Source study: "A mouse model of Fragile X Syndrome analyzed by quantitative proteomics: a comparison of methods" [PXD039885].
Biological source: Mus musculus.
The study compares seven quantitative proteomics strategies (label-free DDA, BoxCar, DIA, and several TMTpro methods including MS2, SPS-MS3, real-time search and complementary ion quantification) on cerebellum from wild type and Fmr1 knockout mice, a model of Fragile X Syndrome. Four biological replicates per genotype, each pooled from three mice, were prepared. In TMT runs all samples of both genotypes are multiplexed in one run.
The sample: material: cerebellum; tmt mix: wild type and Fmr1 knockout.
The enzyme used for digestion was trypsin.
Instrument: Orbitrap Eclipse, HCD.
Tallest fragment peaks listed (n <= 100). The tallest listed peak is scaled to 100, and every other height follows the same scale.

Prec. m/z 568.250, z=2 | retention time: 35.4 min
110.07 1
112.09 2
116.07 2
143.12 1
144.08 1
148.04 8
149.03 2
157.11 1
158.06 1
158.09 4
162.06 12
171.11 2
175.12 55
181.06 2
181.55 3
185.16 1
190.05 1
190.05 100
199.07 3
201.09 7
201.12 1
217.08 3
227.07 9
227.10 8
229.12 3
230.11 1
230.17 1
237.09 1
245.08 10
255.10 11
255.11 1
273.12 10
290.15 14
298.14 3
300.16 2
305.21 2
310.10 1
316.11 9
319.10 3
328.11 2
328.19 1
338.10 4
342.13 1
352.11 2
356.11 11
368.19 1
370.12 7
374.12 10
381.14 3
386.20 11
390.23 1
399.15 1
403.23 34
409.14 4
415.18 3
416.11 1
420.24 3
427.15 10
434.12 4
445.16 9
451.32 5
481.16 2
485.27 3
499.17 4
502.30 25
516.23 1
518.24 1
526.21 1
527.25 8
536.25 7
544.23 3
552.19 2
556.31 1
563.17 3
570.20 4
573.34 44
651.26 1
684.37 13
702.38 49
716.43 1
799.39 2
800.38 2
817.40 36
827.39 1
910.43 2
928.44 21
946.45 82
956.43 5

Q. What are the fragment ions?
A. y1+ +R at 175.12, y2+ +D at 290.15, y3+ +L at 403.23, y4+ +V at 502.30, y5+ +A at 573.34, y6+ +E at 702.38, y7+ +D at 817.40, y8+ +E at 946.45, b1+ +(ac)-M(ox) at 190.05, b2+ +E at 319.10, b3+ +D at 434.12, b4+ +E at 563.17, y1-H2O+ at 157.11, y1-NH3+ at 158.09, y2-NH3+ at 273.12, y3-NH3+ at 386.20, y4-NH3+ at 485.27, y5-NH3+ at 556.31, y6-H2O+ at 684.37, y7-H2O+ at 799.39, y7-NH3+ at 800.38, y8-H2O+ at 928.44, b2-CH4SO+ at 255.10, b3-CH4SO+ at 370.12, b3-H2O+ at 416.11, b4-CH4SO+ at 499.17, b5-CH4SO+ at 570.20, a1+ at 162.06, prec-CH4SO++ at 536.25, internal AV-CO at 143.12, internal AV at 171.11, internal EA at 201.09, internal LD-CO at 201.12, internal ED-CO at 217.08, internal ED-H2O at 227.07, internal LD at 229.12, internal ED at 245.08, internal EAV at 300.16, internal DEA at 316.11, internal VLD at 328.19, internal EDE-H2O at 356.11, internal EDE at 374.12, internal DEAV at 415.18, internal EDEA at 445.16, imm R-NH3 at 112.09

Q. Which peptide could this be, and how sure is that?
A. {"(ac)-M(ox)EDEAVLDR": "near certain, 99%"}

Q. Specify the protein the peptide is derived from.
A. Electrogenic sodium bicarbonate cotransporter 1 (Slc4a4, O88343), residues 1 to 9.

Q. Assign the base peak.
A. What appears at m/z 190.05 is b1+, namely the first residue (M), charge 1+.

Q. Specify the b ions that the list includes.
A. b1, b2, b3 and b4.

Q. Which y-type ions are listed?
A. y1, y2, y3, y4, y5, y6, y7 and y8.